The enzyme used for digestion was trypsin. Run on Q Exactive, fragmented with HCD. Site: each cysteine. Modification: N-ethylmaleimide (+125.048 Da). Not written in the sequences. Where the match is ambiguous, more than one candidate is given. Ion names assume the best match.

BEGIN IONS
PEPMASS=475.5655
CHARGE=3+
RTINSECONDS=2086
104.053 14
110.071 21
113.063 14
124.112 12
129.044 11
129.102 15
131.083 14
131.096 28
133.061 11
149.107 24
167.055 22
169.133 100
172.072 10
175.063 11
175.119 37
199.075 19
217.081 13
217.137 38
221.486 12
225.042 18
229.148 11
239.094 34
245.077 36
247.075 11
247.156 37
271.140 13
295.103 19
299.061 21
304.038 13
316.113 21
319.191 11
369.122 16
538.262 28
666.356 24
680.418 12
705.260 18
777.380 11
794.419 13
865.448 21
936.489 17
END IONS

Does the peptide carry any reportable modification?
No, none.

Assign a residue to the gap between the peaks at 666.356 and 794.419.
That is a gap of 128.063, so it matches glutamine (Q) (residue mass 128.059).

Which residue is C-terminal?
Arginine, i.e. R.

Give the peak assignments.
* 175.119 = y1 +R
* 538.262 = y4 +TFD
* 666.356 = y5 +K
* 794.419 = y6 +Q
* 865.448 = y7 +A
* 936.489 = y8 +A
* 217.137 = a2
* 271.140 = AAQ internal
* 316.113 = DEA internal
* 104.053 = immonium M

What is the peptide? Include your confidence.
LMDEAAQKTFDR (prob. 99%)

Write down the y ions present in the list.
y1, y4, y5, y6, y7 and y8.

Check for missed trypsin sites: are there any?
Total missed: 1 (after K8).

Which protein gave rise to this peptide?
Intermembrane phospholipid transport system binding protein MlaC (mlaC, P0ADV7), residues 30 to 41.

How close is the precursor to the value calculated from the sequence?
The error is -1.3 ppm, given a calculated m/z of 475.5661.